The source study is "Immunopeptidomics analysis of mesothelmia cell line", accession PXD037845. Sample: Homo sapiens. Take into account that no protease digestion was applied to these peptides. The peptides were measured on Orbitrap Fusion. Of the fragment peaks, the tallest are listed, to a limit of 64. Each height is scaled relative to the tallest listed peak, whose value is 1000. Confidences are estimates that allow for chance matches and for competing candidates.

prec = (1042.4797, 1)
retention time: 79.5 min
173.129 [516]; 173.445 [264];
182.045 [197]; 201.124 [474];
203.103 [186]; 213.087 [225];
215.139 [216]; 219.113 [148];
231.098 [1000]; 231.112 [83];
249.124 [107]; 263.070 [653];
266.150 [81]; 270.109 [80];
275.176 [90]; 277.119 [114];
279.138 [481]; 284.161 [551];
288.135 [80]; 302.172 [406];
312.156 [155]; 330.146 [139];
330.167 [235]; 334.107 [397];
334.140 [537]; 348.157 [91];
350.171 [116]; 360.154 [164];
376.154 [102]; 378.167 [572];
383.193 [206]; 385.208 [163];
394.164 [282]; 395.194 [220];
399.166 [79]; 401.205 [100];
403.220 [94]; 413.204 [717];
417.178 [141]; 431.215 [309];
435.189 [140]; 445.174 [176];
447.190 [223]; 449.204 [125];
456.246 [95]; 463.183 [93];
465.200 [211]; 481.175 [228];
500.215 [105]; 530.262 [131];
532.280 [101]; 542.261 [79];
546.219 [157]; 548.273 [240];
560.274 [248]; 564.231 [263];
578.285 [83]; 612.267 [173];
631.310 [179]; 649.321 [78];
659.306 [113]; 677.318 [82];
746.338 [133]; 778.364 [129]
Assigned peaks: 279.138 -> y2 | 394.164 -> y3 | 465.200 -> y4 | 612.267 -> y5 | 201.124 -> b2 | 302.172 -> b3 | 431.215 -> b4 | 578.285 -> b5 | 649.321 -> b6 | 215.139 -> y2-CH4SO | 330.167 -> y3-CH4SO | 376.154 -> y3-H2O | 401.205 -> y4-CH4SO | 447.190 -> y4-H2O | 548.273 -> y5-CH4SO | 677.318 -> y6-CH4SO | 778.364 -> y7-CH4SO | 413.204 -> b4-H2O | 560.274 -> b5-H2O | 631.310 -> b6-H2O | 746.338 -> b7-H2O | 173.129 -> a2 | 403.220 -> a4 | 330.146 -> EFA-H2O internal | 334.107 -> ADM(+15.99) internal | 334.140 -> FAD internal | 348.157 -> EFA internal | 360.154 -> TEF-H2O internal | 378.167 -> TEF internal | 449.204 -> TEFA internal | 463.183 -> EFAD internal | 481.175 -> FADM(+15.99) internal
Ranking:
- SITEFADM(+15.99)L (confidence 99%)
Mods: oxidation on M8
Formula: C45H71N9O17S
Mass error: +3.4 ppm
Matched intensity: 56%
Source protein: Plectin (PLEC, Q15149)
Organism: Homo sapiens
Residues the ladder does not order: S1-I2, M8-L9